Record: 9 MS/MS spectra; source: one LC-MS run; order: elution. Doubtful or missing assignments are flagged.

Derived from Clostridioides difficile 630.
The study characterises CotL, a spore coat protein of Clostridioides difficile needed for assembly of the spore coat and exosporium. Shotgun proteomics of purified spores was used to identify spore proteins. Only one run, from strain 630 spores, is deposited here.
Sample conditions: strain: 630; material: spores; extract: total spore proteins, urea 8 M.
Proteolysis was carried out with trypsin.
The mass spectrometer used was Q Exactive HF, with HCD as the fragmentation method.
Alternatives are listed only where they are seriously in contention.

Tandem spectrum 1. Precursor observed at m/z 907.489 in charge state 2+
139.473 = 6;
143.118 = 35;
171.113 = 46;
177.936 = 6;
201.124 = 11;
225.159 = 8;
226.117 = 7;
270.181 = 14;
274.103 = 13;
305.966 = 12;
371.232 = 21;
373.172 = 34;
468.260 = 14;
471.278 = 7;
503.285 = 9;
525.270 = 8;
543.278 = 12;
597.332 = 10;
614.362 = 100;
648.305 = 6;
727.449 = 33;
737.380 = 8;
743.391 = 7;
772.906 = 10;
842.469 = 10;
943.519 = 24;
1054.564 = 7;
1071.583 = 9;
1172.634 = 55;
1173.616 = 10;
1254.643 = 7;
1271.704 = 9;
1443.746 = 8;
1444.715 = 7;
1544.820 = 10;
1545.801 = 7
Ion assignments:
ion	m/z
y5	614.362
y6	727.449
y7	842.469
y8	943.519
y9	1071.583
y10	1172.634
y11	1271.704
y13	1443.746
y14	1544.820
y14++	772.906
b2	171.113
b3	270.181
b4	371.232
b6	543.278
b8	743.391
y5-NH3	597.332
y9-NH3	1054.564
b6-H2O	525.270
a2	143.118
internal VT	201.124
internal PQ	226.117
internal TGD	274.103
internal VTGD	373.172
internal PQNK	468.260
Sequence: AVVTGDVTQTDLPQNKK, very strong
Calculated monoisotopic mass: 1812.9581 Da

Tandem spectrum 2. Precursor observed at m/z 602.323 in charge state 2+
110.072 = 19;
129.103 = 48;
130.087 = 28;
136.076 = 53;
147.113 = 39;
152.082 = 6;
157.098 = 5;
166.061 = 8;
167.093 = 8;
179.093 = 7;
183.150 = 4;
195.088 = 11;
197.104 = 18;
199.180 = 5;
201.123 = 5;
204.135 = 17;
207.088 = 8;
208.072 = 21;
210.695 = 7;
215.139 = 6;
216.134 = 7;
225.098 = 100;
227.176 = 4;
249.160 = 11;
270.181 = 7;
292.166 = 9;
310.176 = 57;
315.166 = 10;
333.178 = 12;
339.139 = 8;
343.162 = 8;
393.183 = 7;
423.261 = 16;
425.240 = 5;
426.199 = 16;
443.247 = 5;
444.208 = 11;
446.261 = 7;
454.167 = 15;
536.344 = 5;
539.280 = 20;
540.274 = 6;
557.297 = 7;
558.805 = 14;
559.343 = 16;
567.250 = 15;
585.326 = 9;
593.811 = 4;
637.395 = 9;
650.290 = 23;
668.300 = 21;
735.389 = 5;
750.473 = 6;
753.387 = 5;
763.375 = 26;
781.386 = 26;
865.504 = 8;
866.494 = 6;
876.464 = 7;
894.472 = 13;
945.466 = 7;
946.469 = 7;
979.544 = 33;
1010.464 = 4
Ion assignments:
ion	m/z
y1	147.113
y2	310.176
y3	423.261
y4	536.344
y5	637.395
y6	750.473
y7	865.504
y8	979.544
y9++	558.805
b2	225.098
b3	339.139
b4	454.167
b5	567.250
b6	668.300
b7	781.386
b8	894.472
y1-H2O	129.103
y1-NH3	130.087
y2-H2O	292.166
b2-H2O	207.088
b6-H2O	650.290
b7-H2O	763.375
b8-H2O	876.464
a2	197.104
a7	753.387
prec-NH3++	593.811
internal II-CO	199.180
internal IT	215.139
internal II	227.176
internal NDI	343.162
internal DITI	443.247
internal NDIT	444.208
H immonium	110.072
Y immonium	136.076
Sequence: SHNDITIIYK, very strong
Calculated monoisotopic mass: 1202.6295 Da

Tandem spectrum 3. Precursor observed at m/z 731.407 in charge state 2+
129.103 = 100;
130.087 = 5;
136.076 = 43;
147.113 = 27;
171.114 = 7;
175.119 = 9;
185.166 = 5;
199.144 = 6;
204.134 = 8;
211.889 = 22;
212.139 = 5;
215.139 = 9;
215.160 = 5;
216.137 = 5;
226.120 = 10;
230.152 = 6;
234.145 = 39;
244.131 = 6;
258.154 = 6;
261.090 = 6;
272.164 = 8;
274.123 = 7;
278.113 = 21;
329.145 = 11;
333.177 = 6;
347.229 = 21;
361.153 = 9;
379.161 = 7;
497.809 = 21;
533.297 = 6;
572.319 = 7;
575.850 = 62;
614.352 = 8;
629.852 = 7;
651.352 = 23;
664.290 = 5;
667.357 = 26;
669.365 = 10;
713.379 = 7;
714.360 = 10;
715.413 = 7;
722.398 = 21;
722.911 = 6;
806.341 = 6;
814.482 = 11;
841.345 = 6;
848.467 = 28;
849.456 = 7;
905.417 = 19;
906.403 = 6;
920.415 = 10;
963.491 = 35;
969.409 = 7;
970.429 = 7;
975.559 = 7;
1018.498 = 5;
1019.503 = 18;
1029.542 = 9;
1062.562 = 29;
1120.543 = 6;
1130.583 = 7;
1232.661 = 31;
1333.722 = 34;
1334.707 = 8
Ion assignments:
ion	m/z
y1	147.113
y2	204.134
y5	572.319
y7	848.467
y8	963.491
y9	1062.562
y11	1232.661
y12	1333.722
y12++	667.357
b2	230.152
b6	614.352
b11++	629.852
y1-H2O	129.103
y1-NH3	130.087
b2-H2O	212.139
prec-H2O++	722.398
internal TGL	272.164
Y immonium	136.076
Sequence: KTGLVDYLRPDGK, weak; else KTGIVDYLRPDGK, weak
The I/L forms fit the peaks equally well.

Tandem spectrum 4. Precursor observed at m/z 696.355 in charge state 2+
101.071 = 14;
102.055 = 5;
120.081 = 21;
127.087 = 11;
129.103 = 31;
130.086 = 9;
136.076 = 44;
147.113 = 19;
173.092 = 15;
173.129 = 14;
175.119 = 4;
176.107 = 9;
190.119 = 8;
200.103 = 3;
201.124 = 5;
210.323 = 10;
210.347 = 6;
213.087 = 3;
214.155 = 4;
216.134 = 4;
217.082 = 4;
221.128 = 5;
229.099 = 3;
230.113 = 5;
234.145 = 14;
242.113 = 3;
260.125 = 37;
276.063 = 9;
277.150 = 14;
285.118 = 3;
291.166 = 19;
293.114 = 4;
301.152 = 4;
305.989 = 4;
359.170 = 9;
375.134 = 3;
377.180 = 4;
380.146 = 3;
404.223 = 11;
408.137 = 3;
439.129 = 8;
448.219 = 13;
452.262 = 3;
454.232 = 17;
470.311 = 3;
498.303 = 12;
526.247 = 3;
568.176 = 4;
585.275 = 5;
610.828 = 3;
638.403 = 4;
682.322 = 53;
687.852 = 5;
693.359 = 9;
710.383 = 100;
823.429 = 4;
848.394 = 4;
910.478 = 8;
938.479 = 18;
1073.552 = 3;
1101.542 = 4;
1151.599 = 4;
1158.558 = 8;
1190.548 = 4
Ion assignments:
ion	m/z
y1	147.113
y2	234.145
y3	291.166
y4	454.232
y5	585.275
y6	682.322
b4	498.303
b6	710.383
b7++	404.223
b8	938.479
b9	1101.542
b10	1158.558
y1-H2O	129.103
y1-NH3	130.086
y2-H2O	216.134
b6-NH3	693.359
a4	470.311
a8	910.478
a9	1073.552
internal PD	213.087
internal PM	229.099
E immonium	102.055
Y immonium	136.076
Sequence: REVLPDPMYGSK, very strong
Calculated monoisotopic mass: 1390.6915 Da

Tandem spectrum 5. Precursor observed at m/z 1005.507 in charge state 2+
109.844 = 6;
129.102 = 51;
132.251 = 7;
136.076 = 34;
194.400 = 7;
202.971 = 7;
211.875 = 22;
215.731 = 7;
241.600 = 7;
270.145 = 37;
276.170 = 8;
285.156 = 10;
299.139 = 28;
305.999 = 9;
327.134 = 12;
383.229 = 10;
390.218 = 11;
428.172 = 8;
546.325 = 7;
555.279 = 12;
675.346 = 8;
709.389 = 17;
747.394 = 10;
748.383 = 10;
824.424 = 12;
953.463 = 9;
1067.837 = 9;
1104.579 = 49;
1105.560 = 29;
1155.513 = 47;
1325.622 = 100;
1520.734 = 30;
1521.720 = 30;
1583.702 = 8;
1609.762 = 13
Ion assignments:
ion	m/z
y5	546.325
y6	709.389
y7	824.424
y8	953.463
y10	1155.513
y12	1325.622
y15	1609.762
b15	1521.720
y1-H2O	129.102
b3-H2O	270.145
b4-H2O	383.229
b6-NH3	555.279
internal ING	285.156
Y immonium	136.076
Sequence: LSSINGIGISDEDYGDKVK, strong
Calculated monoisotopic mass: 2008.9953 Da

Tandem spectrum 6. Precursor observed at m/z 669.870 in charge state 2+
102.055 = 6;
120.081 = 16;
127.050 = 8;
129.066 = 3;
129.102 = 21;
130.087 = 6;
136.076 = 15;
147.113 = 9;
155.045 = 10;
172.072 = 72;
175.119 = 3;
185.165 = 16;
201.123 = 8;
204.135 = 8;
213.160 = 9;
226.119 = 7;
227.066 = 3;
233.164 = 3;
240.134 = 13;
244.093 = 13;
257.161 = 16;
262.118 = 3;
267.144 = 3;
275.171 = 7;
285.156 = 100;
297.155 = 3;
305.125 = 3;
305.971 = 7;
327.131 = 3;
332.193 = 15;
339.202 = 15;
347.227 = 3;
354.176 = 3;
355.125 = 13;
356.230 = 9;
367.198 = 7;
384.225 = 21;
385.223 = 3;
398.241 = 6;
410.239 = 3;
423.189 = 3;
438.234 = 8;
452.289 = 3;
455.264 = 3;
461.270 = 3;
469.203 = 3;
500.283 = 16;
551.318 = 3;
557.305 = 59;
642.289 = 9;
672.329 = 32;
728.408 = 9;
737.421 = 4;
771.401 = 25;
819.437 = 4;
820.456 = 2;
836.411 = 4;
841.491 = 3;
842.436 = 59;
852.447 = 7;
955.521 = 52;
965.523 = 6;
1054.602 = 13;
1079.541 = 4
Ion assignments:
ion	m/z
y1	147.113
y2	204.135
y3	275.171
y4	332.193
y6	500.283
y7	557.305
y8	672.329
y9	771.401
y10	842.436
y11	955.521
b2	172.072
b3	285.156
b4	384.225
y1-H2O	129.102
y1-NH3	130.087
b2-NH3	155.045
b3-H2O	267.144
b4-NH3	367.198
b6-NH3	551.318
a3	257.161
a4	356.230
internal AG	129.066
internal LV-CO	185.165
internal LV	213.160
internal GPA	226.119
internal PAGA	297.155
internal PAGAG	354.176
Sequence: GNLVIAVDGPAGAGK, very strong
Calculated monoisotopic mass: 1337.7303 Da

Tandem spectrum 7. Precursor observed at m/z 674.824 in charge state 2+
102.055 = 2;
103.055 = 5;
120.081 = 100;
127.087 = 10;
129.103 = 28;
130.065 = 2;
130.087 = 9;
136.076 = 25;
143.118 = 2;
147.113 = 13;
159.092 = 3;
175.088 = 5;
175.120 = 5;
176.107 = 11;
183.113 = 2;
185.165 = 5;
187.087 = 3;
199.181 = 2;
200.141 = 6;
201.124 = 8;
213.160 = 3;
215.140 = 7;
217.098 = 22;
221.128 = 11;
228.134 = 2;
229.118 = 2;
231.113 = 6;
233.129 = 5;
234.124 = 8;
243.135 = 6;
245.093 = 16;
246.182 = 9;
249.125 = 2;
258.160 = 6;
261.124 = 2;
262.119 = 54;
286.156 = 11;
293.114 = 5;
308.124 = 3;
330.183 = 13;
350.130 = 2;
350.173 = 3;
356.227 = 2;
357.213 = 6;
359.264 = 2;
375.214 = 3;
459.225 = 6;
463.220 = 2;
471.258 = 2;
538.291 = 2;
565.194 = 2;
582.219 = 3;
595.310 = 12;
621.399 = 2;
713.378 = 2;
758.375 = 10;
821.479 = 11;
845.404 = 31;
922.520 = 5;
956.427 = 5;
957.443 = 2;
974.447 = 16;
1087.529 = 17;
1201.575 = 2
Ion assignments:
ion	m/z
y1	147.113
y2	246.182
y4	538.291
y5	595.310
y6	758.375
y7	845.404
y8	974.447
y9	1087.529
y10	1201.575
b2	262.119
y1-H2O	129.103
y1-NH3	130.087
y3-H2O	357.213
b2-NH3	245.093
a2	234.124
internal NL-CO	200.141
internal EV-CO	201.124
internal LE-CO	215.140
internal NL	228.134
internal EV	229.118
internal LE	243.135
internal YE	293.114
internal SYG	308.124
E immonium	102.055
F immonium	120.081
Y immonium	136.076
Sequence: FNLESYGYEVK, very strong
Calculated monoisotopic mass: 1347.6347 Da

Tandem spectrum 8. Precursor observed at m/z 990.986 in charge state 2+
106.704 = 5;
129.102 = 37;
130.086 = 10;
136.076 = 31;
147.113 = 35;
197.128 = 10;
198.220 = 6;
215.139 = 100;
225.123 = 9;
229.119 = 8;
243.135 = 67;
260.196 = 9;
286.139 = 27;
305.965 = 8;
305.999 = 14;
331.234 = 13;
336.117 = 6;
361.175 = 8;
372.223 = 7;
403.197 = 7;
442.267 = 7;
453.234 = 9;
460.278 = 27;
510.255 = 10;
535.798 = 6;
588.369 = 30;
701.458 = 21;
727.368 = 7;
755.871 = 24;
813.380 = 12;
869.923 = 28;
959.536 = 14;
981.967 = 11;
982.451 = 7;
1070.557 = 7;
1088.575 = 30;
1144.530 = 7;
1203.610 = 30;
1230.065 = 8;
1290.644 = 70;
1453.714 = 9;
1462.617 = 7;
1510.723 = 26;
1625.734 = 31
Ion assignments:
ion	m/z
y1	147.113
y2	260.196
y3	331.234
y4	460.278
y5	588.369
y6	701.458
y8	959.536
y9	1088.575
y10	1203.610
y11	1290.644
y12	1453.714
y12++	727.368
y13	1510.723
y13++	755.871
y14	1625.734
y14++	813.380
y15++	869.923
b2	243.135
y1-H2O	129.102
y1-NH3	130.086
y4-H2O	442.267
y9-H2O	1070.557
y9-H2O++	535.798
b2-H2O	225.123
b4-H2O	453.234
b5-H2O	510.255
a2	215.139
prec-H2O++	981.967
internal LD	229.119
internal LDG	286.139
internal DGY	336.117
Y immonium	136.076
Sequence: EILDGYSDEEEIKEAIK, very strong
Calculated monoisotopic mass: 1979.9575 Da

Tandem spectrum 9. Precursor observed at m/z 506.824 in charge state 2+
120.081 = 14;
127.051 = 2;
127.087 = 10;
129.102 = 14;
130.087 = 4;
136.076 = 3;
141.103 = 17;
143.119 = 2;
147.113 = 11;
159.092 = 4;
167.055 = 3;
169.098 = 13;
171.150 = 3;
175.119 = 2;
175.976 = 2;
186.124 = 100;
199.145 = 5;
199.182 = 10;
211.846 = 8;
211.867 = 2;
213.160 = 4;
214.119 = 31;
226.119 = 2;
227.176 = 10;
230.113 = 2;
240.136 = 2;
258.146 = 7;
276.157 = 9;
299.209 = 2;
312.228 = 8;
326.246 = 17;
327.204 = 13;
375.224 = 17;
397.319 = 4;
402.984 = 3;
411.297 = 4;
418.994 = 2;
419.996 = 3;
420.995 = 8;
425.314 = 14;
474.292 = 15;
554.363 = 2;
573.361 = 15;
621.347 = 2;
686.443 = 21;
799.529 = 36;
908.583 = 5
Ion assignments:
ion	m/z
y1	147.113
y2	276.157
y3	375.224
y4	474.292
y5	573.361
y6	686.443
y7	799.529
b2	214.119
b3	327.204
y1-H2O	129.102
y1-NH3	130.087
y2-H2O	258.146
a2	186.124
a3	299.209
internal VV-CO	171.150
internal VV	199.145
internal LL-CO	199.182
internal VL	213.160
internal LL	227.176
internal LVV	312.228
internal VLL	326.246
internal LVVV	411.297
internal VLLV	425.314
Sequence: NVLLVVVEK, very strong
Calculated monoisotopic mass: 1011.6328 Da